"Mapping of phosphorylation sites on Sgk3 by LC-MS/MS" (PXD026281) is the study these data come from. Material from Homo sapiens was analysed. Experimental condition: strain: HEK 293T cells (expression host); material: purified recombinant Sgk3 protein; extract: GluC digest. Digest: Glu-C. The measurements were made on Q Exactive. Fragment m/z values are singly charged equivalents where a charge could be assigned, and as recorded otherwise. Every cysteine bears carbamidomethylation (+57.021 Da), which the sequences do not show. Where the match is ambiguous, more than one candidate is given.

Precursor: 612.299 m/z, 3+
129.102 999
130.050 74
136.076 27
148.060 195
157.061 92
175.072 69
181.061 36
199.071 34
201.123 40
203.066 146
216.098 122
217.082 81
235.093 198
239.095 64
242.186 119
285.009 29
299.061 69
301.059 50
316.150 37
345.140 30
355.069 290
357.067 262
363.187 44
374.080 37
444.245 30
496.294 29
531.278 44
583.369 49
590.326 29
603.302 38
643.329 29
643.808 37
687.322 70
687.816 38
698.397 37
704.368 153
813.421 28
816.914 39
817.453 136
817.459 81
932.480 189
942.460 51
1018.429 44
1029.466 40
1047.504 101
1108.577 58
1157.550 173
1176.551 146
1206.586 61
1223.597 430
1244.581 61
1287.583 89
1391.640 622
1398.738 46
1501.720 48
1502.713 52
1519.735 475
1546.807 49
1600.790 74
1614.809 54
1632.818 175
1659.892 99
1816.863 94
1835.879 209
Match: SDLKSQEDDLNRAKSE
Confidence: 99%
PTMs: none
Formula: C73H123N23O32
Intensity explained: 50%
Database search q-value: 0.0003
Taxon: Homo sapiens
Precursor neutral mass: 1833.875 Da
Order not shown by the fragments: S1-D2, R12-A13
Peak annotations:
130.050 y1-H2O
148.060 y1
175.072 a2
203.066 b2
216.098 int(SQ)
217.082 y2-H2O
235.093 y2
242.186 int(LK)
316.150 b3
345.140 int(SQE)
363.187 y3
444.245 b4
531.278 b5
590.326 y5
643.808 y11-H2O++
687.322 y12-H2O++
687.816 y12-NH3++
704.368 y6
816.914 y14++
817.453 y7
932.480 y8
1018.429 b9
1047.504 y9
1176.551 y10
1287.583 y11-NH3
1391.640 y12
1501.720 y13-H2O
1502.713 y13-NH3
1519.735 y13
1600.790 b14
1614.809 y14-H2O
1632.818 y14